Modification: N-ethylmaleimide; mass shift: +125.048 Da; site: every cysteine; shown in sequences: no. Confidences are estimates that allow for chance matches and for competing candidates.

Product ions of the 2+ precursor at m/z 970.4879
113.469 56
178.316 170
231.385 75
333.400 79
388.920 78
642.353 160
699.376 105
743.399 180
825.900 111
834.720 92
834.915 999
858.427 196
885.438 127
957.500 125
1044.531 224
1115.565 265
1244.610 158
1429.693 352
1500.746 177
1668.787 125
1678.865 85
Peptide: AVTPAAGQEASVDTPATTPR
Confidence: 99%
Alternatives: none
Chemical formula: C81H134N24O31; Intensity explained: 81%; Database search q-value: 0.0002; Residues whose order the peaks leave open: A1-V2, P4-A5, G7-Q8, P15-T18, P19-R20
Fragment annotation:
y6+	642.35
y7+	743.40
y17-H2O++	825.90
y17++	834.92
y8+	858.43
y18++	885.44
y9+	957.50
y10+	1044.53
y11+	1115.57
y12+	1244.61
y14+	1429.69
y15+	1500.75
b18+	1668.79

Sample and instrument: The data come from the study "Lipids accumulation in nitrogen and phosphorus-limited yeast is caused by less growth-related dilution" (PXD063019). The study covers Yarrowia lipolytica and Rhodotorula toruloides. The digest was prepared with trypsin. Acquired with HCD fragmentation.